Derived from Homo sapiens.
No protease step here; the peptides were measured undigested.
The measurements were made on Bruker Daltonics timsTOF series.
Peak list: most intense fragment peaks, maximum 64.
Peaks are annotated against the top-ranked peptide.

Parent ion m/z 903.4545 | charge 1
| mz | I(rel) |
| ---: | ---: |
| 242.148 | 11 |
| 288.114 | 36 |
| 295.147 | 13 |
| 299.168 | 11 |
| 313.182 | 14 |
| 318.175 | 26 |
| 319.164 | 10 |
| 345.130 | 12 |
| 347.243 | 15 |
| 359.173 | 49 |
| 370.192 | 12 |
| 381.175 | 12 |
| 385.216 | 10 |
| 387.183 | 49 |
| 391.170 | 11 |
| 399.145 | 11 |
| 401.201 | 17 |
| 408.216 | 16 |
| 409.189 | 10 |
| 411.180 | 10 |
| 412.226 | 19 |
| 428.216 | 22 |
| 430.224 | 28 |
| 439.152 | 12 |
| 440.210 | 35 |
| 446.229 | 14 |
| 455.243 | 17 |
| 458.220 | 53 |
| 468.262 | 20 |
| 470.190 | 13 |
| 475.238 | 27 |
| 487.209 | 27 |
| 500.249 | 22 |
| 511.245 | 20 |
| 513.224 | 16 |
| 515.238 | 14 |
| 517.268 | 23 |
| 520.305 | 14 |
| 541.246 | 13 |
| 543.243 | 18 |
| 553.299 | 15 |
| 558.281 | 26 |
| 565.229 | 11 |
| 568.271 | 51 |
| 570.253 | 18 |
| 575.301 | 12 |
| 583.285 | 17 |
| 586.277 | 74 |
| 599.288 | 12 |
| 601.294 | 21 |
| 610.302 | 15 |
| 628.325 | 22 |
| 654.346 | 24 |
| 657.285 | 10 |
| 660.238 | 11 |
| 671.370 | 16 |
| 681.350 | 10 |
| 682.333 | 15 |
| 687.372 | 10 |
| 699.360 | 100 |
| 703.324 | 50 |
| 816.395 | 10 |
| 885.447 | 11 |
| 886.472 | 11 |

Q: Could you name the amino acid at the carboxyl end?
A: W, tryptophan.

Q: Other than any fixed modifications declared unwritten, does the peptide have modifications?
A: No modification to report.

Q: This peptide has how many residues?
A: 8 residues long.

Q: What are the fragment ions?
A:
699.36  b(7)
586.28  b(6)
458.22  b(5)
568.27  b(6)-H2O
387.18  b(4)
288.11  b(3)
440.21  b(5)-H2O
430.22  a(5)
558.28  a(6)
318.18  y(2)
517.27  y(4)
428.22  y(3)-H2O
500.25  y(4)-NH3
671.37  a(7)
682.33  b(7)-NH3
313.18  internal-AQL
446.23  y(3)
242.15  internal-AVA
299.17  internal-VAQ
885.45  p-H2O
816.40  y(7)
681.35  b(7)-H2O
687.37  y(6)

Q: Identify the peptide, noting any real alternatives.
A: SEAVAQLW [99%]